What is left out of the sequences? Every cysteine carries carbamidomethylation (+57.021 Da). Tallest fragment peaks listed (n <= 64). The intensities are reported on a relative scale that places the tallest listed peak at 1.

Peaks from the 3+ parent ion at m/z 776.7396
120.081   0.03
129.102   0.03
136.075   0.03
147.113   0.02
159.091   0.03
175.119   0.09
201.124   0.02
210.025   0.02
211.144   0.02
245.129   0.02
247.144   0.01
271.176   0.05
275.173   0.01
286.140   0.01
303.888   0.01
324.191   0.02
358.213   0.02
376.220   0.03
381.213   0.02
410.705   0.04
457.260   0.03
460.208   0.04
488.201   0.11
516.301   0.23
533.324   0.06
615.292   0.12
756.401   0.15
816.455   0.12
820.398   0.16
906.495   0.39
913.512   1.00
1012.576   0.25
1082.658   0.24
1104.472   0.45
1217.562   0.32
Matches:
1. GLEGHGFYDQLVVPIIENTAR (confidence 90%)
Formula: C105H162N28O32; Share of listed intensity explained: 56%; Bonds covered: 6 of 20; Protein match: Probable methylthioribulose-1-phosphate dehydratase (PPAR00522_LOCUS7023, A0A7S0YHE9); Position in protein: 132-152; Precursor neutral mass: 2327.197 Da; Residues the ladder does not order: G1-Q10, I15-A20
Fragment annotation:
913.512	y8
1104.472	b10
1217.562	b11
1012.576	y9
816.455	y7
175.119	y1
457.260	y8^2+
136.075	imm. Y
120.081	imm. F
211.144	internal PI

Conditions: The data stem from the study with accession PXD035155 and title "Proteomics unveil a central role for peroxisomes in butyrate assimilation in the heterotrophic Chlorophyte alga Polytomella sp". Material from Polytomella sp. SAG 198.80 was analysed. The sample: strain: SAG 198.80; material: cells; medium: HAP medium with acetate (1 gC/L); time: exponential growth phase. Protein digestion was performed with trypsin. Source instrument: Q Exactive HF.